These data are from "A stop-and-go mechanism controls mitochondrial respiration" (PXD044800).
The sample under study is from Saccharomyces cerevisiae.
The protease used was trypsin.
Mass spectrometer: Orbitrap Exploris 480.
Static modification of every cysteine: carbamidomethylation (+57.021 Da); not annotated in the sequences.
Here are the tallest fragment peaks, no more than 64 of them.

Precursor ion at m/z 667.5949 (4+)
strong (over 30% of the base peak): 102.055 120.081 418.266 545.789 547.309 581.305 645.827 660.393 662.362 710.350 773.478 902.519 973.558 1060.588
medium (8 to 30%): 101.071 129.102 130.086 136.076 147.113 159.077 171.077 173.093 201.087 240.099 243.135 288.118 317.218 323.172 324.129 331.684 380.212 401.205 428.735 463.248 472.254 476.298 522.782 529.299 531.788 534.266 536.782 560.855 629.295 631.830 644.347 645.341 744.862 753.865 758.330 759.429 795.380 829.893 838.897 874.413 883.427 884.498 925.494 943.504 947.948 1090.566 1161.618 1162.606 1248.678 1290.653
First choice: KPIHADPPSFAEQ(+0.98)STSAEILETGIK
Conf.: confident
Close rivals: none close
Molecular formula: C118H187N29O41
Mass error: +2.5 ppm
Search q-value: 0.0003
Source protein: ATP synthase subunit beta, mitochondrial (ATP2, P00830)
Protein's organism: Saccharomyces cerevisiae
Fragment ions:
- 102.055: Imm-E
- 120.081: Imm-F
- 129.102: y1-18
- 130.086: y1-17
- 147.113: y1
- 159.077: internal SA
- 173.093: internal AE-28
- 201.087: internal AE
- 243.135: internal EI
- 288.118: internal SAE
- 317.218: y3
- 323.172: b6-17^2
- 324.129: internal HAD
- 331.684: b6^2
- 380.212: b7^2
- 401.205: internal SAEI
- 418.266: y4
- 428.735: b8^2
- 463.248: b9-18^2
- 472.254: b9^2
- 476.298: b4
- 529.299: y5-18
- 534.266: internal PIHAD
- 536.782: b10-18^2
- 545.789: b10^2
- 547.309: y5
- 581.305: b11^2
- 629.295: internal PPSFAE
- 644.347: b6-18
- 645.341: b6-17
- 645.827: b12^2
- 660.393: y6
- 662.362: b6
- 710.350: b13^2
- 744.862: b14-18^2
- 753.865: b14^2
- 773.478: y7
- 795.380: b15-18^2
- 838.897: b16-18^2
- 874.413: b17-18^2
- 883.427: b17^2
- 902.519: y8
- 925.494: b9-18
- 943.504: b9
- 947.948: b18^2
- 973.558: y9
- 1060.588: y10
- 1090.566: b10
- 1248.678: y12
- 1290.653: b12